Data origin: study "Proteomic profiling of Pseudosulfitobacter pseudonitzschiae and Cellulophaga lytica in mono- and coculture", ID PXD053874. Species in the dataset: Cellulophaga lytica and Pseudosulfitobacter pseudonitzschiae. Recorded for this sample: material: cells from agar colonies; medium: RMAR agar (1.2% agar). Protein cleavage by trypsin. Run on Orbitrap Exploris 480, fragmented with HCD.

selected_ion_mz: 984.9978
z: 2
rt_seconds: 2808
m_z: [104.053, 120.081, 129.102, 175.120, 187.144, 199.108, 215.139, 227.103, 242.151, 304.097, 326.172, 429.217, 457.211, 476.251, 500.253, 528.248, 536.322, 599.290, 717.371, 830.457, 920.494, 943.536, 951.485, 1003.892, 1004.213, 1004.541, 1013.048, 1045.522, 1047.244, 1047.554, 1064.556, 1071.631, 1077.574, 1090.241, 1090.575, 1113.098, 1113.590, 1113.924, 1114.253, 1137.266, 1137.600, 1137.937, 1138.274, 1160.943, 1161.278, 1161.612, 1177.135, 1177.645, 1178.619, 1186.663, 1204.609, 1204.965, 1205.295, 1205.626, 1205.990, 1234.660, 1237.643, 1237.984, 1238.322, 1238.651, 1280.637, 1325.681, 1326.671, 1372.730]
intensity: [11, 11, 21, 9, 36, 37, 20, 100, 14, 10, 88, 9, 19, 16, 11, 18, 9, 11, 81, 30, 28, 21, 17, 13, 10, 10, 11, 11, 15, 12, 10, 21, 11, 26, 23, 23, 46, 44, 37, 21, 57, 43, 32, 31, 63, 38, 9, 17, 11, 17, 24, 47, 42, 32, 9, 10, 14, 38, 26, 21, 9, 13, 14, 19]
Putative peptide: GDMVQIFNIQAYITNNK
Conf.: strong
Competing matches: none
Calculated mass: 1967.9775 Da
Error: +1.8 ppm
Explained intensity: 11%
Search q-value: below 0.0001
Protein match: Gliding motility-associated protein GldM (Celly_0757, F0RCB2)
Position in protein: 487-503
Measured neutral mass: 1967.981 Da
Order taken from the database: G1-M3, V4-I6, Q10-I13, T14-K17
Peak assignments: 476.251: y4 | 951.485: y8 | 1064.556: y9 | 1178.619: y10 | 1325.681: y11 | 304.097: b3 | 129.102: y1-H2O | 1047.554: y9-NH3 | 1161.612: y10-NH3 | 104.053: M immonium | 120.081: F immonium